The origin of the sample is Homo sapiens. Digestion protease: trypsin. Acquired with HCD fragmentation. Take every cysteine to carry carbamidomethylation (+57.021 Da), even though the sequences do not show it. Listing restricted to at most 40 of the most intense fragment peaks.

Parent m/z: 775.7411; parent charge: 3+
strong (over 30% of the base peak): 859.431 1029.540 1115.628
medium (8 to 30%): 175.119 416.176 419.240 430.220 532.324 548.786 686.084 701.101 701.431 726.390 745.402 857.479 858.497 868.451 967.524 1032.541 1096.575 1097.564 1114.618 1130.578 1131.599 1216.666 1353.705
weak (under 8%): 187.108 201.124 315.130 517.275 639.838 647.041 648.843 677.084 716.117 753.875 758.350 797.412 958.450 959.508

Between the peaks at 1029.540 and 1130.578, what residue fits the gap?
Taking the difference yields 101.038, in agreement with threonine (T), residue mass 101.048.

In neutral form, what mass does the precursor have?
2324.201 Da [(m/z − 1.00728) × 3].

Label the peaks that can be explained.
{"y1": 175.119, "internal VT": 201.124, "y3": 419.240, "y7²⁺": 430.220, "y4": 532.324, "b10²⁺": 548.786, "b12-H2O²⁺": 639.838, "b12²⁺": 648.843, "b7": 797.412, "y7": 859.431, "b8": 868.451, "b9": 967.524, "y9": 1029.540, "b10": 1096.575, "y20-H2O²⁺": 1097.564, "y10": 1130.578, "b13": 1353.705}

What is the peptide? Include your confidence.
LIRDSPDAVEVTGLPDDIPFR (very strong)

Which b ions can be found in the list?
b7, b8, b9, b10, b12 and b13.